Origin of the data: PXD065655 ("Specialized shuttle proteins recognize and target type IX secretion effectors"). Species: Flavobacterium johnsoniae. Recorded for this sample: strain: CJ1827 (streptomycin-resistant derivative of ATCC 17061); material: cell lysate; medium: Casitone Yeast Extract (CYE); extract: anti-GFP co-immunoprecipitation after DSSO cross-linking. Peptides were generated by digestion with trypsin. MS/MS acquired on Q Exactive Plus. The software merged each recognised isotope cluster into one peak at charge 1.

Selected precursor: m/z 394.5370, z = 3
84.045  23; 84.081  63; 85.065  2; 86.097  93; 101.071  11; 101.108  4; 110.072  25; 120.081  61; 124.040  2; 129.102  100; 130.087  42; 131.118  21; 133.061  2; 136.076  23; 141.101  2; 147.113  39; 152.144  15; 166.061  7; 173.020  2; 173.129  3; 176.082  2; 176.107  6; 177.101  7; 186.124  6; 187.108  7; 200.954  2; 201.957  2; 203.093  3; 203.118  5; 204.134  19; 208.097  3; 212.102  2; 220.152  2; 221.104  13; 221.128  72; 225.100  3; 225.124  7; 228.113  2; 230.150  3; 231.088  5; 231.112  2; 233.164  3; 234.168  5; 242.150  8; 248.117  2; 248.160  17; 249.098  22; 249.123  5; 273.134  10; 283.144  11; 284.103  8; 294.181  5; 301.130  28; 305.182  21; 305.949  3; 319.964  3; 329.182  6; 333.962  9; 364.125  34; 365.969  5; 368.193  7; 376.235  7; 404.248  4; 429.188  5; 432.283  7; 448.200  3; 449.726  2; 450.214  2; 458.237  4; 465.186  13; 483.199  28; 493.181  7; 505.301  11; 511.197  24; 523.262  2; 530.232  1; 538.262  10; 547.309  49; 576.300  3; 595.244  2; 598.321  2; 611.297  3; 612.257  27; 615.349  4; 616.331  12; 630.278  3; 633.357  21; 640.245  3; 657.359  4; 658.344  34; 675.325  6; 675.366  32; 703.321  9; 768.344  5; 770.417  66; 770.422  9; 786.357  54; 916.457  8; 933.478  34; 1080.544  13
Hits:
1. TFYHQTVTGK (confident)
Modified residues: none | Formula: C54H80N14O16 | Bonds covered: 9 of 9 | Precursor neutral mass: 1180.589 Da | Order not shown by the fragments: none
Annotated peaks:
immonium Q-NH3 84.045
immonium K-NH3 84.081
immonium Q 101.071
immonium K 101.108
immonium H 110.072
immonium F 120.081
y1-H2O 129.102
y1-NH3 130.087
immonium Y 136.076
y1 147.113
y2-H2O 186.124
y2-NH3 187.108
y2 204.134
a2 221.128
b2-H2O 231.112
b2 249.123
y3 305.182
int. QTV 329.182
y4 404.248
int. YHQ 429.188
int. FYH 448.200
y8-H2O^2 458.237
y5 505.301
int. YHQT 530.232
y6-H2O 615.349
y6-NH3 616.331
y6 633.357
y7 770.417
y8-NH3 916.457
y8 933.478
y9 1080.544